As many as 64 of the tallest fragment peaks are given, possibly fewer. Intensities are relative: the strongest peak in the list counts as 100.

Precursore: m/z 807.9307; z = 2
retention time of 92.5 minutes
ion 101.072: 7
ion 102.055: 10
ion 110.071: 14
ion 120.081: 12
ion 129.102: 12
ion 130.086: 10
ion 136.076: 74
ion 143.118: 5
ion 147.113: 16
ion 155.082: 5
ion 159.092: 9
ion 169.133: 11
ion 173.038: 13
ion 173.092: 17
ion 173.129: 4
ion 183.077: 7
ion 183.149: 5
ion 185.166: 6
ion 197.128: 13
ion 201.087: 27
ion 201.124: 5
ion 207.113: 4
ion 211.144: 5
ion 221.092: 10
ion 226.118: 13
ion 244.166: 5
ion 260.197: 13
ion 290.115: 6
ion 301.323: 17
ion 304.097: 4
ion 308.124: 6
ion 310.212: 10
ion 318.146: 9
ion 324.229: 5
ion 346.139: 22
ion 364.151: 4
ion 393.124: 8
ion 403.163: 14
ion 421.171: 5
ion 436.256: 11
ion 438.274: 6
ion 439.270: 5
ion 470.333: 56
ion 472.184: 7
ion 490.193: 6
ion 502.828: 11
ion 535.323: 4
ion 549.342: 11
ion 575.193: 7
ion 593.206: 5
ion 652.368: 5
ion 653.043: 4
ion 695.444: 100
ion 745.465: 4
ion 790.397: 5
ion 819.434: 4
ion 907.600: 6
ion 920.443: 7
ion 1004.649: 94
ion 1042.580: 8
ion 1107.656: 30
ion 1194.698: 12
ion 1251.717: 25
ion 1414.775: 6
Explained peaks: y6 695.444, y9 1004.649, imm Y 136.076, y4 470.333, y10 1107.656, b2 201.087, y12 1251.717, b3-18 346.139, a2 173.092, y1 147.113, b4-18 403.163, y2 260.197, int PQ 226.118, int PV 197.128, y11 1194.698, y1-18 129.102, int PQPIL 549.342, y9(2+) 502.828, int LPQP 436.256, int PV-28 169.133, y1-17 130.086, a1 102.055, int YG 221.092, int PVL 310.212, b2-18 183.077, imm Q 101.072, y8 907.600, int YGS-18 290.115, int VLPQ 438.274, int YGS 308.124, b5-18 490.193, y13 1414.775, b6-18 593.206, b4 421.171, int PIL 324.229, int LP-28 183.149, int LP 211.144, b3 364.151, int PVLPQ 535.323
Proposed sequence: EAYGSCPVLPQPILK
Reliability: 99%
Modifications: none
Formula: C74H119N17O21S
Precursor error: -1.2 ppm
Intensity explained: 80%
Bonds covered: 10 of 14
Measured neutral mass: 1613.847 Da
Stretches of unproven order: E1-A2, V8-L9, P10-Q11, P12-I13

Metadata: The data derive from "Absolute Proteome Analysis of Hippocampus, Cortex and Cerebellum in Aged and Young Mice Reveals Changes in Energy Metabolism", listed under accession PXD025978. Derived from Mus musculus. Conditions of this sample: strain: C57BL/10J; extract: SDS lysate, MED FASP LysC and trypsin digest. The peptides result from digestion with trypsin. Instrument and fragmentation method: Q Exactive HF, HCD.